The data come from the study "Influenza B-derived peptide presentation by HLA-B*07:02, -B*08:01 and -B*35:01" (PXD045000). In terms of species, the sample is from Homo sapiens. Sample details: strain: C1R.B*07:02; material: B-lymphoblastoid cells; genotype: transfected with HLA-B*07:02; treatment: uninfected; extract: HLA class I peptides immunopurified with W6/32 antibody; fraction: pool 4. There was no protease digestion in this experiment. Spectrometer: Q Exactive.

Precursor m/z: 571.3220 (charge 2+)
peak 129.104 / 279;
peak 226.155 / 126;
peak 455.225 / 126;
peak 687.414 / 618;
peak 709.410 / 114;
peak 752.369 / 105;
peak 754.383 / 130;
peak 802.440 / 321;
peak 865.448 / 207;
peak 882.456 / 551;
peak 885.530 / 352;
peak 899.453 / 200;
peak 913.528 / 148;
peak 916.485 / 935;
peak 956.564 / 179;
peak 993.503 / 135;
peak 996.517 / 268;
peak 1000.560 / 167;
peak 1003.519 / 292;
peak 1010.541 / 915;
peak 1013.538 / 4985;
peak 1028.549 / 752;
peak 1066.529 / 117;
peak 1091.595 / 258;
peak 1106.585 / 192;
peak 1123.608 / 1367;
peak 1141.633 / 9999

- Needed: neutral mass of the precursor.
  The neutral mass is 1140.629 Da, from (m/z − 1.00728) × 2.

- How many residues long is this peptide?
  10 residues long.

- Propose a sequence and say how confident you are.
  KPNDSRALQL
Confidence in the match: 99%

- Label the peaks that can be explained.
  b2 at 226.155; b4 at 455.225; y6 at 687.414; b7-17 at 752.369; y7 at 802.440; b8-17 at 865.448; y8-17 at 899.453; y8 at 916.485; b9-17 at 993.503; y9-17 at 996.517; b9 at 1010.541; y9 at 1013.538; parent at 1141.633